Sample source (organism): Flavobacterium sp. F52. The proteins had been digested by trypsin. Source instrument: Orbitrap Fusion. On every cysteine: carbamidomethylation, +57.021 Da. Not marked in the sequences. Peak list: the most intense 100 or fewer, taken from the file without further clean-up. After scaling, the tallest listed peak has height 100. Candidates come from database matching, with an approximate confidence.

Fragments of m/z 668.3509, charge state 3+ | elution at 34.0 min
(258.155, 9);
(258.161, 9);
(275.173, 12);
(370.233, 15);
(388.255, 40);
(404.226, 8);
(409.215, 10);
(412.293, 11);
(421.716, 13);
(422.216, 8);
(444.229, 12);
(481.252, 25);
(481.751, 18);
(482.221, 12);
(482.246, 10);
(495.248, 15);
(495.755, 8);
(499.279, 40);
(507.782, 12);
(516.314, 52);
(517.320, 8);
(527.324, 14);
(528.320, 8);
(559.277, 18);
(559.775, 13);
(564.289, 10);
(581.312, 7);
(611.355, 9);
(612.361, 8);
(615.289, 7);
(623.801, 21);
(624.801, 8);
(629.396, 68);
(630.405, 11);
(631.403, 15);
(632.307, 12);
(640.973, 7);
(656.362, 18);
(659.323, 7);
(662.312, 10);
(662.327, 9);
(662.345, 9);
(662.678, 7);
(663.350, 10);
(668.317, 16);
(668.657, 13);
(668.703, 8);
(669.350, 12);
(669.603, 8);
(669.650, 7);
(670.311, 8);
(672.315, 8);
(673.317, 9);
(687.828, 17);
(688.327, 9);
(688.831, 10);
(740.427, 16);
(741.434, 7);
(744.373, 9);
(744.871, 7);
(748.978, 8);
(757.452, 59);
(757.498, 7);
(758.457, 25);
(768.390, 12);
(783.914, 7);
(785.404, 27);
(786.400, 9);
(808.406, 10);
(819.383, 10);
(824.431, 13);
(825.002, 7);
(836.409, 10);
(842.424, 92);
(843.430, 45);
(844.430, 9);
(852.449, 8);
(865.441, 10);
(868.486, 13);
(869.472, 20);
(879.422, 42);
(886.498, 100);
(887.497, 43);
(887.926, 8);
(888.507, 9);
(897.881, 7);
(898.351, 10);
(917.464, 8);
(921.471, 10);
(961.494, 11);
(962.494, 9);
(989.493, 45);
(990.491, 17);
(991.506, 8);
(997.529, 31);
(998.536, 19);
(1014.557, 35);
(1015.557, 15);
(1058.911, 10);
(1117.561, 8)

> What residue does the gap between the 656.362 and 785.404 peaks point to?
The gap equals 129.042 and corresponds to glutamate (E), which has a residue mass of 129.043.

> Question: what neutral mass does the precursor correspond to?
Neutral mass: 2002.031 Da; formula: (m/z − 1.00728) × 3.

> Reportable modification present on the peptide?
No modifications to list.

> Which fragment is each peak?
275.173 y2; 388.255 y3; 412.293 b4; 421.716 b8^2+; 422.216 b8^2+ 13C; 495.248 b9^2+; 495.755 b9^2+ 13C; 499.279 y4-17; 507.782 y8^2+; 516.314 y4; 517.320 y4 13C; 527.324 b5; 559.277 b10^2+; 559.775 b10^2+ 13C; 581.312 y9^2+; 615.289 b11-17^2+; 623.801 b11^2+; 629.396 y5; 630.405 y5 13C; 656.362 b6; 662.345 prec-18^3+; 662.678 prec-18^3+ 13C; 687.828 b12^2+; 688.327 b12^2+ 13C; 688.831 b12^2+ 13C2; 740.427 y6-17; 741.434 y6-17 13C; 744.373 b13^2+; 744.871 b13^2+ 13C; 757.452 y6; 758.457 y6 13C; 785.404 b7; 786.400 b7 13C; 808.406 b14^2+; 842.424 b8; 843.430 b8 13C; 844.430 b8 13C2; 868.486 y7-18; 869.472 y7-17; 886.498 y7; 887.497 y7 13C; 888.507 y7 13C2; 961.494 a9; 962.494 a9 13C; 989.493 b9; 990.491 b9 13C; 997.529 y8-17; 998.536 y8-17 13C; 1014.557 y8; 1015.557 y8 13C; 1117.561 b10

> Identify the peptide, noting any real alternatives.
GLKLDEEGFQEQLQLQK
Assignment confidence: 99%

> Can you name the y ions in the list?
y2, y3, y4, y5, y6, y7, y8 and y9.

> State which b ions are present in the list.
b4, b5, b6, b7, b8, b9, b10, b11, b12, b13 and b14.